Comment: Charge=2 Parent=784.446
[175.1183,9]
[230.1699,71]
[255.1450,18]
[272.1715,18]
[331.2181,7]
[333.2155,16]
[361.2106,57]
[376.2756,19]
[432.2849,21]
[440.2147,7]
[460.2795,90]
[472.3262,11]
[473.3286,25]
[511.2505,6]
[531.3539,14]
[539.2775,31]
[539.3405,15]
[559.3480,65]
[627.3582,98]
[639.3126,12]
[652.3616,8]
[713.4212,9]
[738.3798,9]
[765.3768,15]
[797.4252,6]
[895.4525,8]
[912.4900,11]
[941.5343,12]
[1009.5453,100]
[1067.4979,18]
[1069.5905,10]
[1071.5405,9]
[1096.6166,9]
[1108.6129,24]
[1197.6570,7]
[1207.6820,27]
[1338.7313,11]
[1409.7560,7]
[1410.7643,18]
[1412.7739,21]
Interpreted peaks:
ion	m/z
y10	1009.5453
y6	627.3582
b2	460.2795
cleaved tag	230.1699
b3	559.3480
b1	361.2106
y12	1207.6820
y11	1108.6129
a2	432.2849
y2-NH3	255.1450
y2	272.1715
a1	333.2155
a3	531.3539
b7	941.5343
y9	912.4900
b9	1069.5905
b5	713.4212
y1	175.1183
b10	1197.6570
int(PGLDG)	440.2147
int(PGLDGA)	511.2505
Top candidate: [TMT6plex]-MVVPGLDGAQVPR - 0.99
Elemental formula: C66[13C]4H119N18[15N]O19S
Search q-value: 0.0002
Precursor neutral mass: 1566.877 Da

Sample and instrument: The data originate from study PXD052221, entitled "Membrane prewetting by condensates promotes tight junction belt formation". The analysed material came from Canis lupus familiaris. Recorded for this sample: strain: MDCK-II. The peptides come from proteins digested with trypsin. Measurements were performed with Orbitrap Fusion Lumos as the instrument.